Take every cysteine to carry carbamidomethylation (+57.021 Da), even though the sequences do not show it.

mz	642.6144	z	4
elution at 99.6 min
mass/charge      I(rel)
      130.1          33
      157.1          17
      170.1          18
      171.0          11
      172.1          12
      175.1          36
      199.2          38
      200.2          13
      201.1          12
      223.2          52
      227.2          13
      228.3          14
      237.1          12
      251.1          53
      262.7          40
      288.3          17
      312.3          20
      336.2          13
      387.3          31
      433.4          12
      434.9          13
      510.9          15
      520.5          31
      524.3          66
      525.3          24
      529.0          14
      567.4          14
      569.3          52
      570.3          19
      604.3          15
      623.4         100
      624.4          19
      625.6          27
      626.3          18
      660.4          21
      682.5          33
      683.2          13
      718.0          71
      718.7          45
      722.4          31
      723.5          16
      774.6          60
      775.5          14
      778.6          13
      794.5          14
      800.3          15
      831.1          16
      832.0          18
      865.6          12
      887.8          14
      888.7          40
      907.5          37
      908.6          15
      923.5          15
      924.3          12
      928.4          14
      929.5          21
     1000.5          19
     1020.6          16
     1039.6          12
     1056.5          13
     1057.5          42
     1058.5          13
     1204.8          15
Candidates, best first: {"HLGNFPQAFTHLALINAVVHVIR": "very high"}
Mods: none; Monoisotopic mass: 2566.4285 Da; Matched intensity: 61%; Backbone bonds with an ion: 15 of 22; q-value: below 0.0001; Observed mass: 2566.428 Da
Peak labels:
mz,ion
157.1,y(1)-18
175.1,y(1)
223.2,a(2)
251.1,b(2)
262.7,y(4)(2+)
288.3,y(2)
312.3,y(5)(2+)
387.3,y(3)
433.4,b(8)(2+)
524.3,y(4)
525.3,y(4) 13C
567.4,y(10)(2+)
569.3,b(5)
570.3,b(5) 13C
623.4,y(5)
624.4,y(5) 13C
682.5,b(12)(2+)
718.0,b(13)(2+)
722.4,y(6)
723.5,y(6) 13C
774.6,b(14)(2+)
778.6,y(14)(2+)
794.5,b(7)
831.1,b(15)(2+)
865.6,b(8)
887.8,y(16)(2+) or b(16)(2+)
907.5,y(8)
908.6,y(8) 13C
923.5,b(17)(2+)
1000.5,y(18)(2+)
1020.6,y(9)
1204.8,y(11)

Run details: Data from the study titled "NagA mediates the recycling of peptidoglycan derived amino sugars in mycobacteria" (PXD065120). Sampled organism(s): Mycolicibacterium smegmatis. Sample conditions: material: whole cells; medium: Middlebrook 7H9; time: mid-exponential phase (OD600 0.8); genotype: nagA deletion mutant. Proteolysis was carried out with trypsin. For these measurements the instrument was Orbitrap Fusion. Fragment masses are of low resolution, good to about 0.5 m/z.